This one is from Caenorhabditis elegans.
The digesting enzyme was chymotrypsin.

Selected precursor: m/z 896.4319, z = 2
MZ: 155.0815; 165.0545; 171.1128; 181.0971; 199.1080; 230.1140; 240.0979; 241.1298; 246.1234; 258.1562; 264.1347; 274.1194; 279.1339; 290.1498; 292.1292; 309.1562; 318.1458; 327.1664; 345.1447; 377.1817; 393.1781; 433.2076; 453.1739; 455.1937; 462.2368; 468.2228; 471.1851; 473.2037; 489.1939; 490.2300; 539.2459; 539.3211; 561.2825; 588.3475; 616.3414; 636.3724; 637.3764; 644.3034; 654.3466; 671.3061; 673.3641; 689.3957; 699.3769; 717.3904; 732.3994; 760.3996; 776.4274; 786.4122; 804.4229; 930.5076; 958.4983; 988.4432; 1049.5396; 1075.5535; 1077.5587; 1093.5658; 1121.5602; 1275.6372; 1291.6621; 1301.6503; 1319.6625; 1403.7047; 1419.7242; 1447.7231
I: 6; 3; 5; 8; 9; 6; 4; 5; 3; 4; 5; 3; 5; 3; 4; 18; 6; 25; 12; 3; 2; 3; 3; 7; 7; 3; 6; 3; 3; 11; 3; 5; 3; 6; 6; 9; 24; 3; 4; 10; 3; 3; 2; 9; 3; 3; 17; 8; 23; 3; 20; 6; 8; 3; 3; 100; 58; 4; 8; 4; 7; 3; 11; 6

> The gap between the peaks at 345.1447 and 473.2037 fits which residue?
The observed gap, 128.0590, agrees with the residue mass of glutamine (Q), 128.0586.

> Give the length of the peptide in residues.
16 residues.

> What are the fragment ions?
345.1447 = y2, 473.2037 = y3, 671.3061 = y5, 988.4432 = y8, 258.1562 = b2, 616.3414 = b6, 717.3904 = b7, 804.4229 = b8, 958.4983 = b10, 1121.5602 = b11, 561.2825 = b11++, 1319.6625 = b13, 1447.7231 = b14, 455.1937 = y3-H2O, 241.1298 = b2-NH3, 699.3769 = b7-H2O, 786.4122 = b8-H2O, 1301.6503 = b13-H2O, 588.3475 = a6, 689.3957 = a7, 776.4274 = a8, 930.5076 = a10, 1093.5658 = a11, 1291.6621 = a13, 1419.7242 = a14, 309.1562 = internal PTQ-H2O, 318.1458 = internal PGY, 327.1664 = internal PTQ, 393.1781 = internal TQY, 490.2300 = internal YPTQ, 644.3034 = internal PGYPTQ

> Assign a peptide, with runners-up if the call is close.
TRSGTITSPGYPTQYY - firm, 99%

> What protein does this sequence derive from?
C-type LECtin (clec-56, Q19230), residues 164 to 179.

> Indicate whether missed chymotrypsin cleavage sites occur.
1 in total, after Y15.

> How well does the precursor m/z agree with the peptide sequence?
Compared with the calculated m/z (896.4310), the error amounts to +1.0 ppm.